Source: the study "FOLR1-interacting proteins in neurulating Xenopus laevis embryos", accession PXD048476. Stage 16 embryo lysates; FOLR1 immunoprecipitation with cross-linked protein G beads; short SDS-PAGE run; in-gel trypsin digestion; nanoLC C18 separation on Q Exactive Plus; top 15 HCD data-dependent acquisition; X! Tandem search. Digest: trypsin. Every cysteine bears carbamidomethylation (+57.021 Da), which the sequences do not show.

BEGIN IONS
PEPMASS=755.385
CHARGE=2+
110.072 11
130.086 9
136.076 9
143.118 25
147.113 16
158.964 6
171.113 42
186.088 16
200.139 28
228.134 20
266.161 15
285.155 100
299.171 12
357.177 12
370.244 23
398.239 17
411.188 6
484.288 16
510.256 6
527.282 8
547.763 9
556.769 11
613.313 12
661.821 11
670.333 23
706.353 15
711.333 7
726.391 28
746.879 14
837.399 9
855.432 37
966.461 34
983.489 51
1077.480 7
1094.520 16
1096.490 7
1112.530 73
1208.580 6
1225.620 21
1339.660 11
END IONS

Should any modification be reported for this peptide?
None.

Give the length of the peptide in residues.
A total of 13 residues.

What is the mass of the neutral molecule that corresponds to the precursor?
First m/z − 1.00728, then × 2: 1508.755 Da.

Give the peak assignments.
y1 = 147.113; y4 = 484.288; y6 = 726.391; y7 = 855.432; y8 = 983.489; y9 = 1112.530; y9^2+ = 556.769; y10 = 1225.620; y10^2+ = 613.313; y11 = 1339.660; y11^2+ = 670.333; b2 = 171.113; b3 = 285.155; b4 = 398.239; b5 = 527.282; y1-17 = 130.086; y2-18 = 266.161; y8-17 = 966.461; y9-18 = 1094.520; y9-18^2+ = 547.763; y11-17^2+ = 661.821; b5-17 = 510.256; b10-17 = 1096.490; b11-18 = 1208.580; a2 = 143.118; a4 = 370.244; precursor-17^2+ = 746.879; internal AN = 186.088; internal NL-28 = 200.139; internal NL = 228.134; internal ANL = 299.171; internal NLE = 357.177; immonium H = 110.072

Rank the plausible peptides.
VANLEQENQSLHK (prob. 0.99)

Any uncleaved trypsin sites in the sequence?
There are none.

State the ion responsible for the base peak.
The identity of the m/z 285.155 peak is b3: the first 3 residues (VAN), charge 1+.